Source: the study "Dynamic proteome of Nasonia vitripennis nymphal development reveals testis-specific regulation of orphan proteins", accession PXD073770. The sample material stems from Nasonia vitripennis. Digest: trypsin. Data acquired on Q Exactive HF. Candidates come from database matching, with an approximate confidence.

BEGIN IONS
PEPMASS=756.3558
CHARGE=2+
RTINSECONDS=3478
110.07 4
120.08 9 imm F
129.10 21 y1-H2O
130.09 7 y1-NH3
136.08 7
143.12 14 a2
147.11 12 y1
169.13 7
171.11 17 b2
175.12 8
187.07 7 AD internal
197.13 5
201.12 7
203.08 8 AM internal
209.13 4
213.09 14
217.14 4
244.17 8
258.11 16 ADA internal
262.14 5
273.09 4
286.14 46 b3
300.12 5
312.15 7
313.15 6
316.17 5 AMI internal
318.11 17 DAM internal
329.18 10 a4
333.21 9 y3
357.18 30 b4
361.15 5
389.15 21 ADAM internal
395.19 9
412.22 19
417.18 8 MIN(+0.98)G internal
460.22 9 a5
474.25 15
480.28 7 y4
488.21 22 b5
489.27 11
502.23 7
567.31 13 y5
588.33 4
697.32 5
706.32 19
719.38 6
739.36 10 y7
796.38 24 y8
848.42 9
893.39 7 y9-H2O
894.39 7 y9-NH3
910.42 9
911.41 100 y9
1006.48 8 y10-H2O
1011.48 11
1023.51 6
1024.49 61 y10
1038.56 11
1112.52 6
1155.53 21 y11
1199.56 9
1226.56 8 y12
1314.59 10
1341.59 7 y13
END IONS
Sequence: VADAMIN(+0.98)GGDSFSVK
Chance of being right: 99%
Modified residues: deamidation on N7
Molecular formula: C64H102N16O24S
Backbone bonds with an ion: 11 of 14
From protein: Apolipophorins (100120378, A0A7M7G5E8)
Position in protein: 3058-3072
Observed mass: 1510.697 Da